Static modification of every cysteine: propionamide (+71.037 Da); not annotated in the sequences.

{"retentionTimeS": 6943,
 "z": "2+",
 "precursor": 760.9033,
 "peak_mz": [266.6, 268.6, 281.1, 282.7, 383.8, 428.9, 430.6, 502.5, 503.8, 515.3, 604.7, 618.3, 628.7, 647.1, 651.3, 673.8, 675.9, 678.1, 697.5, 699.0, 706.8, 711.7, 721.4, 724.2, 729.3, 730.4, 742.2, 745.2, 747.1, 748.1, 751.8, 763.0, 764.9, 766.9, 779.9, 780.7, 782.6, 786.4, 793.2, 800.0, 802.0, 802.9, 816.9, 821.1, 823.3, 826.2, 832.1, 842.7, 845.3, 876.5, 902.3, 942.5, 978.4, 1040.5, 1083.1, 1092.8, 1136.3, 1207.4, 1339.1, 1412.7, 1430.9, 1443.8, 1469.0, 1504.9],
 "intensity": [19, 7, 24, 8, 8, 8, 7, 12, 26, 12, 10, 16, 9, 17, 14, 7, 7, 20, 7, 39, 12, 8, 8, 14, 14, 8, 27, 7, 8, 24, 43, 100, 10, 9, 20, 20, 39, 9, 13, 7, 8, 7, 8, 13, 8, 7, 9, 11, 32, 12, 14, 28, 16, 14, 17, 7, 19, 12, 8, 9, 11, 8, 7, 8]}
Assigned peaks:
y6	618.3
y9	845.3
precursor-H2O++	751.8
Ranking:
1) QGETFLGVADVLSGK 0.90
Modified residues: none
Mass error: +2.5 ppm
Bonds covered: 2 of 14
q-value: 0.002
Protein's organism: Desulfovibrio falkowii

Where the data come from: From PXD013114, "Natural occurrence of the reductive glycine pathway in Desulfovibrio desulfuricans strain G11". The origin of the sample is Desulfovibrio falkowii. Sample conditions: strain: G11 (DSM 7057); material: cells; medium: heterotrophic (acetate/H2/CO2/sulphate); time: late exponential phase. Digestion enzyme: trypsin. Precursors were fragmented using CID; instrument: LTQ Orbitrap. Fragments were measured at unit resolution, so match them within 0.5 m/z.